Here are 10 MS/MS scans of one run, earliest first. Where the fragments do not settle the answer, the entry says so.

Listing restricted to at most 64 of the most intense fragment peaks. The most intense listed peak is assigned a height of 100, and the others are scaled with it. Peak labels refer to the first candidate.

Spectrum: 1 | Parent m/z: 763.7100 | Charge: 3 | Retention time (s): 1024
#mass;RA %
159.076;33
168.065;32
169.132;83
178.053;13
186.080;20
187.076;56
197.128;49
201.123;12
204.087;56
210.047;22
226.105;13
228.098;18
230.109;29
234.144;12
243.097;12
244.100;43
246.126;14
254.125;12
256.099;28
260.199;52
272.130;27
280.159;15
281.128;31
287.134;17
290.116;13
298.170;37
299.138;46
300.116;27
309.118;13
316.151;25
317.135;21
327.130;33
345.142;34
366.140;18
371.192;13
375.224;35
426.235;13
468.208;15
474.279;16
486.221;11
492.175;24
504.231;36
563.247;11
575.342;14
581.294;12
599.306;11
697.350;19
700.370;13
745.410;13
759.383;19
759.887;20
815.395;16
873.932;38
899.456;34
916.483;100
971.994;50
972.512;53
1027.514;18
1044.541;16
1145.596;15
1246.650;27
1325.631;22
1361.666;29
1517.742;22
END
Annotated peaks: 1361.666 [y11]; 1517.742 [y12 +R]; 759.383 [y12++]; 873.932 [y14++ +TQ]; 759.887 [y12++ M+1]
Proposed sequence: GLLEETQRKDEEVETLQDR selected as M+1
Match confidence: outside chance, 25%

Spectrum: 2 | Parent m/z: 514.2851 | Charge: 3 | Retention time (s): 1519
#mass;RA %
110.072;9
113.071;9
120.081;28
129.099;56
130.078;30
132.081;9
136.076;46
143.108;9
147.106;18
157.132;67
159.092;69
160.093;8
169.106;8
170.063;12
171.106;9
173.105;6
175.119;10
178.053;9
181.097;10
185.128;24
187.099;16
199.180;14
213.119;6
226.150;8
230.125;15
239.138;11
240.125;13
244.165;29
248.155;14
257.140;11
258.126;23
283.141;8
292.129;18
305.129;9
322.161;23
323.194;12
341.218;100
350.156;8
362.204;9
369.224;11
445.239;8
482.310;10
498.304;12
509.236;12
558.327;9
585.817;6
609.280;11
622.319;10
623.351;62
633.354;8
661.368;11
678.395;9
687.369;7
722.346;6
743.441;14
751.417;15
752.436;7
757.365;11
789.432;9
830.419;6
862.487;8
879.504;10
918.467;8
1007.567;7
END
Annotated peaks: 244.165 [y2 +PK]; 341.218 [y3 +P]; 623.351 [y6 +PGQ]; 879.504 [y8 +QK]; 1007.567 [y9 +Q]; 185.128 [b2 +LA]; 157.132 [a2]; 283.141 [internal PGQ]; 120.081 [imm. F]; 159.092 [imm. W]
Proposed sequence: LAW(ox)FQQKPGQPPK
Match confidence: outside chance, 30%
Other possibilities: LSWFQQKPGQPPK [outside chance, 25%]
More than one sequence is compatible with the scan.

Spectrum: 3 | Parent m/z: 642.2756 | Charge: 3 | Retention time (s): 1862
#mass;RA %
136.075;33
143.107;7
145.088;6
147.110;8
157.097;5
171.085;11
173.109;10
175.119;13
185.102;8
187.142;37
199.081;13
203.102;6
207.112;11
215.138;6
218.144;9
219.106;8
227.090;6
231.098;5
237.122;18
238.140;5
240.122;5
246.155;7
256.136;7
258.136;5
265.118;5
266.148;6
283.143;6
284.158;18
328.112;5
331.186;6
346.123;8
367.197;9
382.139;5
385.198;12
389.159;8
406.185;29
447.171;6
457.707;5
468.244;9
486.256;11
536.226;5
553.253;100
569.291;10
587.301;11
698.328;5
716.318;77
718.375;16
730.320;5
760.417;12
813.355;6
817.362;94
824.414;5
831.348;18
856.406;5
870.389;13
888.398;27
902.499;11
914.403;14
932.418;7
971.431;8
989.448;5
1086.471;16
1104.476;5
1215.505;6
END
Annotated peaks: 175.119 [y1 +R]; 246.155 [y2 +A]; 406.185 [y3 +C(cam)]; 553.253 [y4 +F]; 716.318 [y5 +Y]; 389.159 [y3-NH3]; 536.226 [y4-NH3]; 831.348 [y14-NH3++]; 136.075 [imm. Y]
Proposed sequence: MNSLQTDDTAMYFC(cam)AR selected as M+1
Match confidence: probable, 85%
Other possibilities: MN(deam)SLQTDDTAMYFC(cam)AR [outside chance, 5%]
A deamidated peptide is hard to tell from a heavier isotope of the unmodified one.
Modified residues: carbamidomethylation on C14
Elemental formula: C79H122N22O28S3
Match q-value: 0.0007
Protein: Heavy chain variable region (A2NVV7)
Protein positions: 82-97
Residues whose order the peaks leave open: M1-M11

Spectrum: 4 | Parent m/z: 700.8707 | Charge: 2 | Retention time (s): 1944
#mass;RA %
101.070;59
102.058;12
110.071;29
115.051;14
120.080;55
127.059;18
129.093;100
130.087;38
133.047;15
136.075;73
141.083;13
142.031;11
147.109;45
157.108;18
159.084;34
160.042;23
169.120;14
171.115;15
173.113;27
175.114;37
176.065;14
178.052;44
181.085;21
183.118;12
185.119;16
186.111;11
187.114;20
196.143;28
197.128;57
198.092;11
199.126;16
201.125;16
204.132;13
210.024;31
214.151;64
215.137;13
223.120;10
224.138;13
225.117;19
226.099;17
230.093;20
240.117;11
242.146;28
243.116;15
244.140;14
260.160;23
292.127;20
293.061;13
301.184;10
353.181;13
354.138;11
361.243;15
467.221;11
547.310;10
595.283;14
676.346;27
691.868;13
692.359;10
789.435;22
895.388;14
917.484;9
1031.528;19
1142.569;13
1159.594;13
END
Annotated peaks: 147.109 [y1 +K]; 361.243 [y3 +TL]; 547.310 [y4 +E(cam)]; 676.346 [y5 +E]; 789.435 [y6 +L]; 917.484 [y7 +Q]; 1031.528 [y8 +N]; 1159.594 [y9 +Q]; 242.146 [b2 +QI]; 130.087 [y1-NH3]; 1142.569 [y9-NH3]; 224.138 [b2-H2O]; 353.181 [b3-NH3]; 467.221 [b4-NH3]; 595.283 [b5-NH3]; 101.070 [a1]; 214.151 [a2]; 691.868 [parent-H2O++]; 692.359 [parent-NH3++]
Proposed sequence: QIQNQLEE(cam)TLK
Match confidence: favoured, 70%

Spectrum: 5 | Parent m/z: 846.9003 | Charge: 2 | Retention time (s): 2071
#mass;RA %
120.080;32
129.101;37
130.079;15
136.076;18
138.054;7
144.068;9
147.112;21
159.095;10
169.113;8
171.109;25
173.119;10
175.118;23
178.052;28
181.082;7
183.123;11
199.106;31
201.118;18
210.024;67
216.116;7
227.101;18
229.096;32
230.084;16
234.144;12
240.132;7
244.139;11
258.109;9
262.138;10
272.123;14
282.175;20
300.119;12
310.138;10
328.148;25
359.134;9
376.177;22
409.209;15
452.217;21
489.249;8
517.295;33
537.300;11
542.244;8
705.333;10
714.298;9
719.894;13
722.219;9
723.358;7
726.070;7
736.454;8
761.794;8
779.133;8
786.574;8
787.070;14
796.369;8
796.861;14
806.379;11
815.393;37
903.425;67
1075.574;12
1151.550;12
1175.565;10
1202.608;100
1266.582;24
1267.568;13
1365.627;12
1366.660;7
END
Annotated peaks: 147.112 [y1 +K]; 262.138 [y2 +D]; 409.209 [y3 +F]; 537.300 [y4 +K]; 723.358 [y5 +E(cam)]; 1151.550 [y9]; 1266.582 [y10 +D]; 1365.627 [y11 +V]; 796.369 [y13++ +PE]; 199.106 [b2 +TP]; 328.148 [b3 +E]; 542.244 [b5 +VD]; 129.101 [y1-H2O]; 310.138 [b3-H2O]; 1267.568 [b11-NH3]; 171.109 [a2]; 120.080 [imm. F]
Proposed sequence: TPEVDDEALE(cam)KFDK
Match confidence: uncertain, 55%
Other possibilities: TPEVDD(cam)EALEKFDK [outside chance, 15%]
Same sequence; the site is what is uncertain.

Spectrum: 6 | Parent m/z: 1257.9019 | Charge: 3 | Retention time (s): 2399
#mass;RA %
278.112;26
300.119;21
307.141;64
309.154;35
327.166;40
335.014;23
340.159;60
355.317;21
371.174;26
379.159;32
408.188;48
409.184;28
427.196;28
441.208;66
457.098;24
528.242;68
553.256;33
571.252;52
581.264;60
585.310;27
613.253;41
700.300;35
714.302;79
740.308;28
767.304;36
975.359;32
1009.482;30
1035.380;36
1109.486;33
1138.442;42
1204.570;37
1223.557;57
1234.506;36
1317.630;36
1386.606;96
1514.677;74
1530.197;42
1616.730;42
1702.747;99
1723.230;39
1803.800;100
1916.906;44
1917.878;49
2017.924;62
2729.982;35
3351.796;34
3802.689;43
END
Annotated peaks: 307.141 [y2 +C(cam)K]; 408.188 [y3 +T]; 571.252 [y4 +Y]; 700.300 [y5 +E]; 1616.730 [y12]; 1917.878 [y15 +LTS]; 1317.630 [y22++]; 1723.230 [y29++]; 327.166 [b3 +TPQ]; 441.208 [b4 +N]; 528.242 [b5 +S]; 714.302 [b7 +AD]; 1138.442 [b10 +C(cam)TY]; 309.154 [b3-H2O]; 581.264 [b6-H2O]; 340.159 [internal PQN]; 379.159 [internal TYN]; 613.253 [internal PQNSAD]
Proposed sequence: TPQNSADC(cam)TYNLSSTLTLTSTQYNSHK(cm)EYTC(cam)K
Match confidence: outside chance, 35%

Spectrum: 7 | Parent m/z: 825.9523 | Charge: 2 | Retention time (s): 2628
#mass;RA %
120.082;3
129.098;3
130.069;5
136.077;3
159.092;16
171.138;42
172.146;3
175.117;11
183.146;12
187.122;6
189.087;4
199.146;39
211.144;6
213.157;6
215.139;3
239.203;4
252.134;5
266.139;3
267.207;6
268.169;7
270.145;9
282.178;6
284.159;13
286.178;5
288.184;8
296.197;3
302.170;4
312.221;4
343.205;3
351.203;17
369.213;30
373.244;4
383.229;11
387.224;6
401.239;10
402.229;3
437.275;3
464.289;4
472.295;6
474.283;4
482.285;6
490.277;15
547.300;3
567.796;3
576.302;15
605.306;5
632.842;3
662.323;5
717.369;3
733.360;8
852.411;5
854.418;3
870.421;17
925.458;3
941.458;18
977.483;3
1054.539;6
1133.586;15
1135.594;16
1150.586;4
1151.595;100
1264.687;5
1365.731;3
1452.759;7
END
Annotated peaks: 175.117 [y1 +R]; 474.283 [y3 +WL]; 717.369 [y5 +QD]; 854.418 [y6 +H]; 941.458 [y7 +S]; 1054.539 [y8 +I]; 1151.595 [y9 +P]; 576.302 [y9++]; 1264.687 [y10 +L]; 632.842 [y10++]; 1365.731 [y11 +T]; 1452.759 [y12 +S]; 199.146 [b2 +VV]; 286.178 [b3 +S]; 387.224 [b4 +T]; 1133.586 [y9-H2O]; 567.796 [y9-NH3++]; 268.169 [b3-H2O]; 369.213 [b4-H2O]; 189.087 [internal ST]; 211.144 [internal LP]; 215.139 [internal TL]; 284.159 [internal STL-H2O]; 302.170 [internal STL]; 401.239 [internal VSTL]; 159.092 [imm. W]
Proposed sequence: VVSTLPISHQDWLR
Match confidence: favoured, 75%

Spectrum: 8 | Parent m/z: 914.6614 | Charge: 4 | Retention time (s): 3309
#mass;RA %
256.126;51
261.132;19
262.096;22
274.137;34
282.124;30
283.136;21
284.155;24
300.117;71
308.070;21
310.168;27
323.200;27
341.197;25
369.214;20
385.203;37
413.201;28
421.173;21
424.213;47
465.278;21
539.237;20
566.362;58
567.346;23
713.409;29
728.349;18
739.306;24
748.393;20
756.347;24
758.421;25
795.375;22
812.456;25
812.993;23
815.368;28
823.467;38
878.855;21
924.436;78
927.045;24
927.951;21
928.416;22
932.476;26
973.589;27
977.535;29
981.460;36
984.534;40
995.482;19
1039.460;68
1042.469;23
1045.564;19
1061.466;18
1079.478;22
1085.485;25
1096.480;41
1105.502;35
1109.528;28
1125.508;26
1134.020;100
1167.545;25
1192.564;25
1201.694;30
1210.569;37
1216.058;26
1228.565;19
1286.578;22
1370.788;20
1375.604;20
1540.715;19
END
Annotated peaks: 310.168 [y2 +YK]; 424.213 [y3 +N]; 539.237 [y4 +D]; 739.306 [y6 +AE]; 1096.480 [y9 +NGK(cm)]; 1085.485 [y18++]; 1134.020 [y19++ +P]; 756.347 [y19+++]; 274.137 [b3 +SVS]; 1079.478 [b10]; 1125.508 [y19-NH3++]; 256.126 [b3-H2O]; 369.214 [b4-H2O]; 1061.466 [b10-H2O]; 300.117 [internal PSD]; 413.201 [internal PSDI]
Proposed sequence: SVSLTC(cam)M(ox)INGFYPSDISVEWEKNGK(cm)AEDNYK
Match confidence: outside chance, 30%
Other possibilities: SVSLTC(cam)M(ox)INGFYPSDISVEWEK(cm)NGKAEDNYK [outside chance, 5%]
Same sequence; the site is what is uncertain.

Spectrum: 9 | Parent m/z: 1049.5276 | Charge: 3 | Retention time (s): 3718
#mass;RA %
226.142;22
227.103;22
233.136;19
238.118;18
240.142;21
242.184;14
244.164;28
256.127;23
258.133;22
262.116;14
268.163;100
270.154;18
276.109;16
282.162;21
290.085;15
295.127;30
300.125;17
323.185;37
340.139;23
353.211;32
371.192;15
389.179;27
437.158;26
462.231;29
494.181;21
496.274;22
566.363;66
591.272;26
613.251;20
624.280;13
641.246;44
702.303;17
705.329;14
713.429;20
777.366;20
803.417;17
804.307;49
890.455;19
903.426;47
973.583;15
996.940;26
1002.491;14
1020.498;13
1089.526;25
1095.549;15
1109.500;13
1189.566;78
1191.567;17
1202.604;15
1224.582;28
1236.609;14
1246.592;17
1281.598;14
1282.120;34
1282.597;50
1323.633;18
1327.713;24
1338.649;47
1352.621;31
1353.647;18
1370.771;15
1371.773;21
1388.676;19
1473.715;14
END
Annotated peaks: none
Proposed sequence: not identified

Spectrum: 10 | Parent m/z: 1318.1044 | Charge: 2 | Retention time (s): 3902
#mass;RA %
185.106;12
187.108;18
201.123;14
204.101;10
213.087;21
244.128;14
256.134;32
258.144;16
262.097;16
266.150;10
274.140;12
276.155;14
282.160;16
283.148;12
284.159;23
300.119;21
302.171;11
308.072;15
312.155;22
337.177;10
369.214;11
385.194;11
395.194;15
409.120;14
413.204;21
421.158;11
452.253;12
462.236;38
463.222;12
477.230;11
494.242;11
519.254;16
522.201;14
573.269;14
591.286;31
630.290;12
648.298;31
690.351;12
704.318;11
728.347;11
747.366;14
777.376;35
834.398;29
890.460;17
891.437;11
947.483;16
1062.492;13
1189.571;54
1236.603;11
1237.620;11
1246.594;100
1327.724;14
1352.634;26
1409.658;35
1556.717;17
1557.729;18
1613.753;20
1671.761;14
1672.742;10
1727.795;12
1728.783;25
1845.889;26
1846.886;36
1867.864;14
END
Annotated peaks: 276.155 [y2 +EK]; 462.236 [y3 +W]; 591.286 [y4 +E]; 690.351 [y5 +V]; 777.376 [y6 +S]; 890.460 [y7 +I]; 1062.492 [y8 +D(cam)]; 1246.594 [y10 +PS]; 1409.658 [y11 +Y]; 1556.717 [y12 +F]; 1613.753 [y13 +G]; 1727.795 [y14 +N]; 187.108 [b2 +SV]; 274.140 [b3 +S]; 648.298 [b6 +LTC(cam)]; 258.144 [y2-H2O]; 573.269 [y4-H2O]; 256.134 [b3-H2O]; 369.214 [b4-H2O]; 630.290 [b6-H2O]; 201.123 [internal SL]; 284.159 [internal SLT-H2O]; 302.171 [internal SLT]; 308.072 [internal C(cam)M(ox)]; 409.120 [internal TC(cam)M(ox)]; 421.158 [internal C(cam)M(ox)I]; 522.201 [internal LTC(cam)M(ox)]; 1557.729 [y12 M+1]
Proposed sequence: SVSLTC(cam)M(ox)INGFYPSD(cam)ISVEWEK
Match confidence: uncertain, 60%
Other possibilities: SVSLTC(cam)M(ox)INGFYPSDISVE(cam)WEK [outside chance, 10%]
Same sequence; the site is what is uncertain.

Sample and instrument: Sample organism: Mus musculus. Peptides were generated by digestion with trypsin. Instrument used: Q Exactive.